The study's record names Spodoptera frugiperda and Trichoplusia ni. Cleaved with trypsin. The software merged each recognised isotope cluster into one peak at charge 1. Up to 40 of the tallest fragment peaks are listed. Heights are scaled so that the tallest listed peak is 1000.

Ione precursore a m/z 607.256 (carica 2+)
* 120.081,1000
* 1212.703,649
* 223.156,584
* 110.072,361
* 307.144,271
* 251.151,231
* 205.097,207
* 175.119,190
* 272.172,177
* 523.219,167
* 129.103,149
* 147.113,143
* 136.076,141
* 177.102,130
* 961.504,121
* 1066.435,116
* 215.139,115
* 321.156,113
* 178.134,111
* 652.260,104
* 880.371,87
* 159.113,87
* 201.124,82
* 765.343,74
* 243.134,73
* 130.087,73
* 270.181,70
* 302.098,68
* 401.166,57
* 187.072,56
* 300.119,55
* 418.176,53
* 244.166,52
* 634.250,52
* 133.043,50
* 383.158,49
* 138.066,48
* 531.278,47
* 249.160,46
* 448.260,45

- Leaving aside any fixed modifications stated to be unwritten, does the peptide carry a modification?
  Yes, the following: carbamidomethylation on C9.

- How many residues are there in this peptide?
  It has 10 residues.

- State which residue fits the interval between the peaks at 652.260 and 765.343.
  The gap amounts to 113.083; the matching residue is leucine or isoleucine (L/I) at residue mass 113.084.

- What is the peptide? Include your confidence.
  - FGEDLESEC[+57.0215]K, probability 99%

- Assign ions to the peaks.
  120.081 (Imm-F), 307.144 (y2), 205.097 (b2), 523.219 (y4), 129.103 (y1-H2O), 147.113 (y1), 177.102 (a2), 1066.435 (y9), 652.260 (y5), 880.371 (y7), 765.343 (y6), 130.087 (y1-NH3), 302.098 (int GED), 418.176 (y3-H2O), 634.250 (y5-H2O), 133.043 (Imm-C(cam))

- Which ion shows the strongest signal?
  m/z 120.081 is due to Imm-F, that is, the immonium ion of phenylalanine.